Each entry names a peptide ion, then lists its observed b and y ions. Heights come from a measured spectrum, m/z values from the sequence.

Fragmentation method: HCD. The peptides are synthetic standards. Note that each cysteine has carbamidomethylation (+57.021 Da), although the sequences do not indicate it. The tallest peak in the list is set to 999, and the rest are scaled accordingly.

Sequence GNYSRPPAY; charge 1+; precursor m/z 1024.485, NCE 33
172.072|40 = b2
253.118|10 = y2
335.135|80 = b3
350.171|90 = y3
422.167|50 = b4
447.224|999 = y4
578.268|819 = b5
603.325|20 = y5
675.321|20 = b6
690.357|30 = y6
843.411|40 = b8
853.420|20 = y7

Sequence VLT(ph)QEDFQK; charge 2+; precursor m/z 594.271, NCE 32
147.113|480 = y1
213.160|829 = b2
275.171|270 = y2
394.174|150 = b3
397.688|70 = y6++
422.240|619 = y3
522.232|20 = b4
537.267|789 = y4
544.737|40 = y8++
666.309|999 = y5
766.302|70 = b6
794.368|779 = y6
975.382|300 = y7
1088.466|90 = y8

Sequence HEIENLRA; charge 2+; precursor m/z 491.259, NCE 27
246.156|20 = y2
267.109|629 = b2
359.240|20 = y3
380.193|80 = b3
446.735|60 = b7++
509.235|40 = b4
602.326|220 = y5
715.410|999 = y6
736.362|20 = b6
844.452|809 = y7

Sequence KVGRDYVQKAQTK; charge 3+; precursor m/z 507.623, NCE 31
147.113|250 = y1
228.171|62 = b2
248.160|146 = y2
278.664|42 = b5++
360.195|21 = b6++
376.219|42 = y3
409.730|125 = b7++
447.256|229 = y4
473.759|83 = b8++
483.274|125 = y8++
537.806|62 = b9++
556.320|104 = b5
573.325|83 = b10++
575.351|187 = y5
637.354|62 = b11++
647.349|583 = y11++
687.878|166 = b12++
696.883|999 = y12++
703.410|146 = y6
719.383|42 = b6
818.452|83 = b7
946.510|62 = b8

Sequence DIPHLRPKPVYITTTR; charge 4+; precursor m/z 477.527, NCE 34
175.119|140 = y1
229.118|150 = b2
239.635|40 = y4++
276.167|90 = y2
277.161|10 = b7+++
296.177|10 = y5++
377.214|290 = y3
475.769|60 = y8++
477.282|70 = b12+++
478.262|999 = y4
482.293|40 = y12+++
527.979|150 = y13+++
560.330|639 = y14+++
577.346|20 = b10++
591.346|240 = y5
658.877|40 = b11++
666.393|20 = y11++
722.935|140 = y12++
754.409|180 = y6
791.465|80 = y13++
853.478|30 = y7
950.531|20 = y8

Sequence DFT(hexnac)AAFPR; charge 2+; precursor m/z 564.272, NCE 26
263.103|529 = b2
272.172|200 = y2
419.240|539 = y3
490.277|789 = y4
561.314|999 = y5

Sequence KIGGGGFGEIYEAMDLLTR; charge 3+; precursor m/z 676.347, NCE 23
175.119|120 = y1
242.186|10 = b2
276.167|430 = y2
374.705|100 = y6++
389.251|330 = y3
402.206|120 = b9++
410.223|60 = y7++
458.748|140 = b10++
470.272|10 = b6
474.745|70 = y8++
502.335|250 = y4
540.280|180 = b11++
556.276|380 = y9++
604.801|390 = b12++
612.818|70 = y10++
617.362|779 = y5
640.320|490 = b13++
674.362|40 = b8
705.840|70 = b14++
748.402|889 = y6
763.353|260 = b15++
803.405|619 = b9
819.439|999 = y7
819.895|150 = b16++
876.437|60 = b17++
916.489|839 = b10
926.961|20 = b18++
948.482|649 = y8
1079.552|210 = b11
1111.545|370 = y9
1208.595|90 = b12
1224.629|30 = y10
1279.632|100 = b13

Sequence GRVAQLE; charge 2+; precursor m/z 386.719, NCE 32
148.060|490 = y1
214.130|70 = b2
256.651|30 = b5++
261.145|130 = y2
313.198|60 = b3
384.235|270 = b4
512.294|999 = b5
625.378|130 = b6

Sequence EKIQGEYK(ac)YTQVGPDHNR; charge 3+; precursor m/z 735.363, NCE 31
175.119|50 = y1
213.614|20 = y3++
258.145|90 = b2
289.162|70 = y2
319.654|110 = y5++
348.165|300 = y6++
371.229|160 = b3
397.699|50 = y7++
426.221|320 = y3
499.287|50 = b4
509.764|70 = b8++
512.252|80 = y9++
541.248|40 = y4
591.295|20 = b9++
638.300|320 = y5
641.819|70 = b10++
678.836|20 = y11++
695.322|999 = y6
705.849|20 = b11++
760.368|70 = y12++
794.390|470 = y7
848.415|70 = b7
853.400|200 = y14++
917.429|100 = y15++
922.449|200 = y8
973.971|120 = y16++
1018.520|90 = b8
1023.497|240 = y9
1181.584|70 = b9
1186.560|150 = y10
1282.631|40 = b10
1410.690|50 = b11

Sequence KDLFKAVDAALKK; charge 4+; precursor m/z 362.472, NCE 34
147.113|500 = y1
194.650|91 = y3++
230.168|182 = y4++
244.129|227 = b2
265.687|227 = y5++
275.208|999 = y2
323.200|136 = y6++
352.211|45 = b6++
357.213|227 = b3
372.734|136 = y7++
388.292|727 = y3
401.745|45 = b7++
408.253|91 = y8++
459.258|272 = b8++
459.329|590 = y4
472.300|91 = y9++
504.282|227 = b4
530.366|409 = y5
545.835|45 = y10++
632.377|91 = b5
645.393|772 = y6
703.414|91 = b6
744.461|136 = y7
815.499|182 = y8

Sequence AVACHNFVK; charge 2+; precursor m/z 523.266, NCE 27
147.113|240 = y1
171.113|470 = b2
242.150|90 = b3
246.181|70 = y2
322.679|20 = y5++
393.250|40 = y3
400.679|40 = b7++
402.181|20 = b4
402.695|160 = y6++
438.213|999 = y7++
487.747|270 = y8++
507.293|110 = y4
539.240|40 = b5
644.352|200 = y5
653.282|40 = b6
800.351|150 = b7
804.382|529 = y6
875.419|729 = y7
899.419|160 = b8